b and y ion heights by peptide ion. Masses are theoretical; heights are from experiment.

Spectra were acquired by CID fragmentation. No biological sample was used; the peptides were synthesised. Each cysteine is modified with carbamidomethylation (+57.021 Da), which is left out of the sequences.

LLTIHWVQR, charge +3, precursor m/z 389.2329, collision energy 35
BEGIN PEAKS
152.092 ... 0.01 "y2++"
175.119 ... 0.01 "y1+"
227.175 ... 0.11 "b2+"
289.687 ... 0.01 "b5++"
294.666 ... 0.01 "y4++"
303.178 ... 0.01 "y2+"
328.223 ... 0.01 "b3+"
363.196 ... 0.04 "y5++"
382.726 ... 0.01 "b6++"
402.246 ... 0.01 "y3+"
419.738 ... 0.02 "y6++"
432.261 ... 0.01 "b7++"
441.307 ... 0.01 "b4+"
470.262 ... 1.00 "y7++"
496.290 ... 0.01 "b8++"
526.804 ... 0.07 "y8++"
578.366 ... 0.01 "b5+"
588.325 ... 0.01 "y4+"
725.384 ... 0.01 "y5+"
764.445 ... 0.01 "b6+"
838.468 ... 0.01 "y6+"
END PEAKS

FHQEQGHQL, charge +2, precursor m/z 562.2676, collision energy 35
BEGIN PEAKS
260.160 ... 0.09 "y2+"
285.135 ... 1.00 "b2+"
291.653 ... 0.01 "y5++"
356.175 ... 0.01 "y6++"
364.162 ... 0.01 "b6++"
397.219 ... 0.07 "y3+"
413.193 ... 0.24 "b3+"
420.204 ... 0.01 "y7++"
432.691 ... 0.14 "b7++"
454.241 ... 0.15 "y4+"
488.733 ... 0.51 "y8++"
496.720 ... 0.98 "b8++"
542.236 ... 0.16 "b4+"
582.299 ... 0.10 "y5+"
670.294 ... 0.13 "b5+"
711.342 ... 0.23 "y6+"
727.316 ... 0.05 "b6+"
839.401 ... 0.62 "y7+"
864.375 ... 0.33 "b7+"
976.460 ... 0.01 "y8+"
992.433 ... 0.01 "b8+"
END PEAKS

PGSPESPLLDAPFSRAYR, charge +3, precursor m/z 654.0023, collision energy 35
BEGIN PEAKS
205.113 ... 0.01 "y3++"
242.114 ... 0.07 "b3+"
283.164 ... 0.01 "y4++"
326.680 ... 0.01 "y5++"
338.182 ... 0.01 "y2+"
339.166 ... 0.01 "b4+"
400.214 ... 0.01 "y6++"
409.219 ... 0.01 "y3+"
468.209 ... 0.02 "b5+"
484.259 ... 0.55 "y8++"
541.773 ... 0.02 "y9++"
555.241 ... 0.03 "b6+"
565.320 ... 0.01 "y4+"
598.315 ... 0.04 "y10++"
703.383 ... 0.12 "y12++"
746.899 ... 0.53 "y13++"
765.378 ... 0.02 "b8+"
776.394 ... 0.01 "b15++"
811.420 ... 0.10 "y14++"
811.912 ... 0.10 "b16++"
859.947 ... 1.00 "y15++"
878.462 ... 0.01 "b9+"
893.444 ... 0.02 "b17++"
896.474 ... 0.01 "y7+"
903.463 ... 0.29 "y16++"
931.973 ... 0.33 "y17++"
967.511 ... 0.04 "y8+"
993.489 ... 0.14 "b10+"
1064.526 ... 0.01 "b11+"
1082.538 ... 0.01 "y9+"
1161.579 ... 0.01 "b12+"
END PEAKS

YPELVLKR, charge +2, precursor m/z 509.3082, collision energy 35
BEGIN PEAKS
175.119 ... 0.05 "y1+"
258.187 ... 0.01 "y4++"
261.123 ... 0.08 "b2+"
303.214 ... 0.04 "y2+"
314.729 ... 0.01 "y5++"
379.250 ... 0.09 "y6++"
390.166 ... 0.08 "b3+"
416.298 ... 0.14 "y3+"
422.252 ... 0.01 "b7++"
427.777 ... 1.00 "y7++"
503.250 ... 0.04 "b4+"
515.366 ... 0.13 "y4+"
602.318 ... 0.05 "b5+"
628.450 ... 0.19 "y5+"
715.403 ... 0.04 "b6+"
757.493 ... 0.30 "y6+"
843.497 ... 0.05 "b7+"
854.546 ... 0.07 "y7+"
END PEAKS

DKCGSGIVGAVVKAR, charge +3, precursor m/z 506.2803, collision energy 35
BEGIN PEAKS
175.119 ... 0.08 "y1+"
231.094 ... 0.02 "b4++"
237.163 ... 0.04 "y4++"
244.129 ... 0.10 "b2+"
246.156 ... 0.07 "y2+"
286.698 ... 0.09 "y5++"
303.121 ... 0.02 "b6++"
322.216 ... 0.11 "y6++"
350.727 ... 0.21 "y7++"
374.251 ... 0.19 "y3+"
400.261 ... 0.24 "y8++"
404.160 ... 0.12 "b3+"
409.197 ... 0.05 "b8++"
437.708 ... 0.06 "b9++"
461.181 ... 0.06 "b4+"
473.227 ... 0.50 "b10++"
473.319 ... 0.50 "y4+"
485.314 ... 0.33 "y10++"
522.761 ... 0.06 "b11++"
528.830 ... 0.07 "y11++"
548.213 ... 0.05 "b5+"
557.341 ... 0.33 "y12++"
572.295 ... 0.26 "b12++"
572.388 ... 0.26 "y5+"
605.235 ... 0.07 "b6+"
636.342 ... 0.12 "b13++"
637.356 ... 1.00 "y13++"
643.425 ... 0.18 "y6+"
700.446 ... 0.40 "y7+"
701.403 ... 0.17 "y14++"
718.319 ... 0.14 "b7+"
799.515 ... 0.14 "y8+"
817.387 ... 0.05 "b8+"
874.409 ... 0.03 "b9+"
912.599 ... 0.01 "y9+"
945.446 ... 0.06 "b10+"
969.620 ... 0.01 "y10+"
1044.514 ... 0.02 "b11+"
1056.652 ... 0.01 "y11+"
1143.583 ... 0.01 "b12+"
END PEAKS

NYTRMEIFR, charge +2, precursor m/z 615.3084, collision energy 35
BEGIN PEAKS
175.119 ... 0.09 "y1+"
268.135 ... 0.01 "b4++"
278.114 ... 0.11 "b2+"
282.661 ... 0.01 "y4++"
322.187 ... 0.13 "y2+"
348.181 ... 0.01 "y5++"
379.161 ... 0.04 "b3+"
398.176 ... 0.03 "b6++"
426.231 ... 0.07 "y6++"
435.271 ... 0.85 "y3+"
454.718 ... 0.02 "b7++"
476.755 ... 0.11 "y7++"
528.253 ... 0.04 "b8++"
535.262 ... 0.17 "b4+"
558.287 ... 0.18 "y8++"
564.314 ... 0.22 "y4+"
666.303 ... 0.07 "b5+"
695.354 ... 0.57 "y5+"
795.345 ... 1.00 "b6+"
851.456 ... 0.01 "y6+"
908.429 ... 0.54 "b7+"
952.503 ... 0.03 "y7+"
1055.498 ... 0.68 "b8+"
1115.567 ... 0.01 "y8+"
END PEAKS

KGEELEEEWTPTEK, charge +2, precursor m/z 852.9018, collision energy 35
BEGIN PEAKS
276.155 ... 0.04 "y2+"
315.166 ... 0.03 "b3+"
377.203 ... 0.06 "y3+"
408.193 ... 0.01 "b7++"
444.209 ... 0.04 "b4+"
474.256 ... 0.70 "y4+"
510.238 ... 0.01 "y8++"
557.293 ... 0.16 "b5+"
565.754 ... 0.01 "b9++"
575.304 ... 0.26 "y5+"
616.278 ... 0.01 "b10++"
631.301 ... 0.01 "y10++"
686.336 ... 0.15 "b6+"
715.328 ... 0.01 "b12++"
760.344 ... 0.01 "y12++"
761.383 ... 0.26 "y6+"
779.849 ... 0.05 "b13++"
815.378 ... 0.14 "b7+"
890.425 ... 0.21 "y7+"
944.421 ... 0.25 "b8+"
1019.468 ... 0.29 "y8+"
1130.500 ... 0.35 "b9+"
1148.511 ... 0.28 "y9+"
1231.548 ... 1.00 "b10+"
1261.595 ... 0.18 "y10+"
1328.600 ... 0.02 "b11+"
1390.637 ... 0.09 "y11+"
1429.648 ... 0.08 "b12+"
1519.680 ... 0.04 "y12+"
1558.691 ... 0.13 "b13+"
1576.701 ... 0.24 "y13+"
END PEAKS

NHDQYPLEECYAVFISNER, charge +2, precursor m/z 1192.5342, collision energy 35
BEGIN PEAKS
367.136 ... 0.04 "b3+"
418.204 ... 0.02 "y3+"
495.195 ... 0.08 "b4+"
505.237 ... 0.17 "y4+"
618.321 ... 0.10 "y5+"
643.759 ... 0.01 "b10++"
658.258 ... 0.28 "b5+"
694.319 ... 0.01 "y11++"
725.291 ... 0.01 "b11++"
755.311 ... 0.01 "b6+"
765.389 ... 0.55 "y6+"
810.343 ... 0.01 "b13++"
815.383 ... 0.01 "y13++"
863.909 ... 0.03 "y14++"
864.457 ... 0.15 "y7+"
868.395 ... 0.05 "b7+"
883.878 ... 0.01 "b14++"
935.495 ... 0.16 "y8+"
945.441 ... 0.03 "y15++"
997.437 ... 0.12 "b8+"
1009.470 ... 0.02 "y16++"
1040.957 ... 0.01 "b17++"
1066.983 ... 0.01 "y17++"
1098.558 ... 0.09 "y9+"
1105.478 ... 0.01 "b18++"
1126.480 ... 0.13 "b9+"
1135.513 ... 0.15 "y18++"
1258.589 ... 0.16 "y10+"
1286.511 ... 0.04 "b10+"
1387.631 ... 0.26 "y11+"
1449.574 ... 0.07 "b11+"
1516.674 ... 0.15 "y12+"
1520.611 ... 0.08 "b12+"
1619.679 ... 0.29 "b13+"
1629.758 ... 0.03 "y13+"
1726.811 ... 1.00 "y14+"
1766.748 ... 0.07 "b14+"
1879.832 ... 0.12 "b15+"
1889.874 ... 0.15 "y15+"
1966.864 ... 0.02 "b16+"
END PEAKS

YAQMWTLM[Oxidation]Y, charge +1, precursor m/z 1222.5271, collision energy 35
BEGIN PEAKS
363.166 ... 0.03 "b3+"
442.201 ... 0.03 "y3+"
494.207 ... 0.04 "b4+"
543.248 ... 0.07 "y4+"
680.286 ... 0.32 "b5+"
729.328 ... 0.31 "y5+"
781.334 ... 0.26 "b6+"
860.368 ... 0.18 "y6+"
894.418 ... 0.55 "b7+"
988.427 ... 0.15 "y7+"
1041.453 ... 1.00 "b8+"
1059.464 ... 0.02 "y8+"
END PEAKS

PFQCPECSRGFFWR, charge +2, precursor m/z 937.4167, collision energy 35
BEGIN PEAKS
361.198 ... 0.10 "y2+"
373.187 ... 0.35 "b3+"
478.248 ... 0.02 "y7++"
508.267 ... 0.13 "y3+"
533.218 ... 0.25 "b4+"
558.264 ... 0.11 "y8++"
610.253 ... 0.07 "b10++"
630.270 ... 0.07 "b5+"
655.335 ... 0.15 "y4+"
671.311 ... 0.31 "y10++"
683.787 ... 0.01 "b11++"
712.357 ... 0.75 "y5+"
757.321 ... 0.12 "b12++"
759.313 ... 0.25 "b6+"
815.356 ... 0.20 "y12++"
850.361 ... 0.13 "b13++"
868.458 ... 0.10 "y6+"
888.890 ... 0.17 "y13++"
919.344 ... 1.00 "b7+"
955.490 ... 0.07 "y7+"
1006.376 ... 0.03 "b8+"
1115.520 ... 0.43 "y8+"
1162.477 ... 0.37 "b9+"
1219.498 ... 0.07 "b10+"
1244.563 ... 0.02 "y9+"
1341.616 ... 0.11 "y10+"
1366.567 ... 0.15 "b11+"
1501.646 ... 0.02 "y11+"
1513.635 ... 0.15 "b12+"
1629.705 ... 0.01 "y12+"
1699.714 ... 0.31 "b13+"
END PEAKS